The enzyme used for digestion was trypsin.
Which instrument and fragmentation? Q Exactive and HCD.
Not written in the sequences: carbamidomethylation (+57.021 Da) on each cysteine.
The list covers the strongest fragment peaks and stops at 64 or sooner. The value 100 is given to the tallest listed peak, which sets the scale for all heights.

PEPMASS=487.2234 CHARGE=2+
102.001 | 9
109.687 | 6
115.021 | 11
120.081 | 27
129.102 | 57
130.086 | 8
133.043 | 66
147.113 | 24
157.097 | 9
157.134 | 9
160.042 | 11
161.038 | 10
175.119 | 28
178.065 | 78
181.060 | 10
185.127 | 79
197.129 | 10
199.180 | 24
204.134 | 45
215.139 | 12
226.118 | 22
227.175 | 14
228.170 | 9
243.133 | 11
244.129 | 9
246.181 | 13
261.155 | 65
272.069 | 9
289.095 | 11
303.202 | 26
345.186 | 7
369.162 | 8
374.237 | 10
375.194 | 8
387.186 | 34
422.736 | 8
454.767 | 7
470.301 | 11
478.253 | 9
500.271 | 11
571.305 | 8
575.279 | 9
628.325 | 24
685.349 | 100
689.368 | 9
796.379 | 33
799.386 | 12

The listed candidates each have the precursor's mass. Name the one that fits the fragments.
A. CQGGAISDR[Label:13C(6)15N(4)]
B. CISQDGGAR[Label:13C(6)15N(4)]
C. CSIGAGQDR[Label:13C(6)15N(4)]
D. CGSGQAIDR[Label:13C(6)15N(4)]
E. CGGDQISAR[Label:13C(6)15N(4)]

(A)

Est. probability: 0.99
Marked peaks: 133.043 = a1+, 185.127 = y1+, 272.069 = b2-NH3+, 289.095 = b2+, 387.186 = y3+, 500.271 = y4+, 571.305 = y5+, 628.325 = y6+, 685.349 = y7+, 796.379 = y8-NH3+